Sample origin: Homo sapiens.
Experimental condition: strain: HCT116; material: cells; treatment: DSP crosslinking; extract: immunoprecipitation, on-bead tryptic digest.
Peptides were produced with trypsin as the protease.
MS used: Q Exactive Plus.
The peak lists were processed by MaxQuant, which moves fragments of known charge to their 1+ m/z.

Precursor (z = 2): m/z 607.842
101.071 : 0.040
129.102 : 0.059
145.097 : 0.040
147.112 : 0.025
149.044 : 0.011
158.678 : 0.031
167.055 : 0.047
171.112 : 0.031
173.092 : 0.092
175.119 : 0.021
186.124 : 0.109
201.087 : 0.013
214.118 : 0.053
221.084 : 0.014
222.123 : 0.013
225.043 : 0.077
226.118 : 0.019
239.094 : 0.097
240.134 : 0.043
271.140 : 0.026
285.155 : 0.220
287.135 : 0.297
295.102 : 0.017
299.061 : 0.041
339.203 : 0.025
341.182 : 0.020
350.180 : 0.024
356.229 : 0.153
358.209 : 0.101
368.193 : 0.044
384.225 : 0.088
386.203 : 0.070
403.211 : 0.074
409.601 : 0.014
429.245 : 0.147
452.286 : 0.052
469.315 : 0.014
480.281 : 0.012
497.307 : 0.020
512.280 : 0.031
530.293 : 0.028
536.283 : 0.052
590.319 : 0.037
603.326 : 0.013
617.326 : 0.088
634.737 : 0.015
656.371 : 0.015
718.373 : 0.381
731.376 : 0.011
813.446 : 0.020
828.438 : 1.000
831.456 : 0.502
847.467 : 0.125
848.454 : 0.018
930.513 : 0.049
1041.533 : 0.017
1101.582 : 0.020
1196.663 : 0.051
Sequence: LGNVLTSTPNAK - 0.99
Modified residues: none | Elemental formula: C52H91N15O18 | Intensity explained: 39% | Backbone bonds with an ion: 9 of 11 | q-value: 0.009 | From protein: Acyl-CoA-binding domain-containing protein 5 (ACBD5, Q5T8D3) | Location: 174-185
Labelled peaks: 129.10: y1-H2O, 147.11: y1, 171.11: b2, 271.14: int. GNV, 285.16: b3, 356.23: a4, 384.23: b4, 429.25: y4, 469.32: a5, 480.28: b5-NH3, 497.31: b5, 512.28: y5-H2O, 530.29: y5, 617.33: y6, 718.37: y7, 813.45: y8-H2O, 831.46: y8, 1101.58: y11